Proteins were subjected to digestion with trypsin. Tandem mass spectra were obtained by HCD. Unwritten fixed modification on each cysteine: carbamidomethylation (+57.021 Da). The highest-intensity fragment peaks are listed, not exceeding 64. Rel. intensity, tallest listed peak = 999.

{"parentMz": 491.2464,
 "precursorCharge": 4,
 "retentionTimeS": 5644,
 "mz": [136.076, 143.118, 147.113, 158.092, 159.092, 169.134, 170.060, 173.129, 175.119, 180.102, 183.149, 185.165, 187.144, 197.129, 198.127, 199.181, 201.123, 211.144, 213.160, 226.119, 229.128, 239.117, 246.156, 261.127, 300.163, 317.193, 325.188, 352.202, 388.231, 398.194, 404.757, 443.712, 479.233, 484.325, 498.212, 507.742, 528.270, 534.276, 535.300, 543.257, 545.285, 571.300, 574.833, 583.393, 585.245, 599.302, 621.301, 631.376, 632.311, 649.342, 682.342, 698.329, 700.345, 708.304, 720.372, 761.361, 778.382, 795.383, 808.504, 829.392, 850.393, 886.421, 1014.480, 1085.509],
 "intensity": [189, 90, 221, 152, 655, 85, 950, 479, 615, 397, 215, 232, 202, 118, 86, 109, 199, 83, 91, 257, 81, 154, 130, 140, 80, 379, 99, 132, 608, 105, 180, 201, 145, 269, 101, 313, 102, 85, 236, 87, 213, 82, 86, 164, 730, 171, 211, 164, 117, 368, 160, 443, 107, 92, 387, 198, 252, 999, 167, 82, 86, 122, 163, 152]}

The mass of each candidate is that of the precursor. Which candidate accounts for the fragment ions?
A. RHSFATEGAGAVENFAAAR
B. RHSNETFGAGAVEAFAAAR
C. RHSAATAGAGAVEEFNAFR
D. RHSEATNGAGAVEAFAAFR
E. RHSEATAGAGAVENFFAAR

Answer: A
A count of matched b and y ions gives 19 for A, 5 for B, 1 for C, 1 for D and 3 for E.

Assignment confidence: 0.99
Peak identities:
* 175.119 = y1
* 246.156 = y2
* 317.193 = y3
* 388.231 = y4
* 535.300 = y5
* 649.342 = y6
* 778.382 = y7
* 682.342 = y14++
* 528.270 = b4
* 599.302 = b5
* 700.345 = b6
* 829.392 = b7
* 886.421 = b8
* 443.712 = b8++
* 479.233 = b9++
* 1014.480 = b10
* 507.742 = b10++
* 1085.509 = b11
* 543.257 = b11++
* 158.092 = y1-NH3
* 229.128 = y2-NH3
* 300.163 = y3-NH3
* 632.311 = y6-NH3
* 761.361 = y7-NH3
* 850.393 = b17-NH3++